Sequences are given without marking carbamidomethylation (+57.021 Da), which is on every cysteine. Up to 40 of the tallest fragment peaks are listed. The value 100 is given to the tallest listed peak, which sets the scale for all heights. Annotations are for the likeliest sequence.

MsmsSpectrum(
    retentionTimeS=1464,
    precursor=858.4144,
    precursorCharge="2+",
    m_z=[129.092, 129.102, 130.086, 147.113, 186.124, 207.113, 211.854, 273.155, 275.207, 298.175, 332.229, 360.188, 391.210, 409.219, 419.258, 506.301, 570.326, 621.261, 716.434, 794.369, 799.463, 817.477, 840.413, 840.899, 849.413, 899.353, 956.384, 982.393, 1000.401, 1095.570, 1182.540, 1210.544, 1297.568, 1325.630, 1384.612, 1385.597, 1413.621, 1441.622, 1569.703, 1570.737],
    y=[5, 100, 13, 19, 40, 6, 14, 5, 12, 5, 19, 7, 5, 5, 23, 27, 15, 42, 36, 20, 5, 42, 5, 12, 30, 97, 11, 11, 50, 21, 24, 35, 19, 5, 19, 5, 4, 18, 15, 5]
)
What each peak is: y1 at 147.113; y2 at 275.207; y3 at 332.229; y4 at 419.258; y5 at 506.301; y7 at 716.434; y8 at 817.477; y10 at 1095.570; y12 at 1325.630; b3 at 391.210; b5 at 621.261; b7 at 899.353; b8 at 1000.401; b10 at 1210.544; b11 at 1297.568; b12 at 1384.612; b13 at 1441.622; b14 at 1569.703; y1-18 at 129.102; y1-17 at 130.086; y8-18 at 799.463; b8-18 at 982.393; a2 at 207.113; a10 at 1182.540; a13 at 1413.621; precursor-18^2 at 849.413; GK internal at 186.124; SGK internal at 273.155; PIS internal at 298.175; SSGK internal at 360.188; PISSGK internal at 570.326
Best hit: AYRDDYDTPISSGKK
Estimated probability: 0.99
Modifications: none
Theoretical neutral mass: 1714.8162 Da
Share of listed intensity explained: 90%
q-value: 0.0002
Protein match: Glutamate synthase (aspB1, Q18C58)
Taxon: Clostridioides difficile
Neutral mass: 1714.814 Da
Residues the ladder does not order: A1-R3, Y6-D7, P9-I10

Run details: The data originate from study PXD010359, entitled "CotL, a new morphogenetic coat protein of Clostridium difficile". Species of origin: Clostridioides difficile 630. The sample: strain: 630; material: spores; extract: total spore proteins, urea 8 M. Proteins were subjected to digestion with trypsin. Mass spectrometer Q Exactive HF, fragmentation HCD.